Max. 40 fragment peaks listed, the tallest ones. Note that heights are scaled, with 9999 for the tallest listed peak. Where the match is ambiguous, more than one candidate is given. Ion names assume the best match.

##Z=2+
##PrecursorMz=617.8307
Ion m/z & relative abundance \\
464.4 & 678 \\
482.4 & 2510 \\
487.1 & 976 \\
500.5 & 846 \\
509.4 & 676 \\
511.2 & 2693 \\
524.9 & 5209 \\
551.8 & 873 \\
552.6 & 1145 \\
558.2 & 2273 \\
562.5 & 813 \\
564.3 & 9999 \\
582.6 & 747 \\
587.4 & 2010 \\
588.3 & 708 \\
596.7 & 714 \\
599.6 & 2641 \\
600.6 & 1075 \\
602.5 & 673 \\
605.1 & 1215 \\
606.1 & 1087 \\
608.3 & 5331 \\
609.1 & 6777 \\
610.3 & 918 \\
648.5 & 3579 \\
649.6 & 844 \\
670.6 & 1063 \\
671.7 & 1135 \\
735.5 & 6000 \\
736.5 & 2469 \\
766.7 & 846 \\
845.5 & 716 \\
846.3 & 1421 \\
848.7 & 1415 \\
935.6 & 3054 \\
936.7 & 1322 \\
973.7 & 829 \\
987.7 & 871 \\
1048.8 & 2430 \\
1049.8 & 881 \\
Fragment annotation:
ion	m/z
y6	648.5
y7	735.5
y8	848.7
y9	935.6
y10	1048.8
y10^2	524.9
b5	500.5
b6	587.4
b10	987.7
b5-18	482.4
precursor-18^2	609.1
b6 isotope	588.3
y6 isotope	649.6
y7 isotope	736.5
y9 isotope	936.7
y10 isotope	1049.8
Best hit: SVISISGEVDTK
P(correct): 99%
PTMs: none
Chemical formula: C52H91N13O21
Theoretical neutral mass: 1233.6452 Da
Precursor error: +1.3 ppm
Intensity explained: 50%
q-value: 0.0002
Protein match: Uncharacterized protein (SELMODRAFT_271012, D8RPV4)
Protein's organism: Selaginella moellendorffii
Neutral mass: 1233.647 Da
Residues whose order the peaks leave open: S1-V2, G7-D10, T11-K12

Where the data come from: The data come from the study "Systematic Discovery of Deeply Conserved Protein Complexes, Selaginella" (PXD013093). Sample species: Selaginella moellendorffii. Co-fractionation mass spectrometry of a native protein extract from the spike moss Selaginella moellendorffii to discover conserved protein complexes. One extract from green tissue was separated by size exclusion chromatography and by a triple-column ion exchange series, and each fraction was analysed by LC-MS/MS. Sample conditions: run type: fraction series; material: green tissue; extract: native protein extract, size exclusion chromatography; fraction: SEC fraction 04. Enzyme used for proteolysis: trypsin. The spectra were recorded on Orbitrap Fusion Lumos. Expect fragment mass errors of up to 0.5 m/z.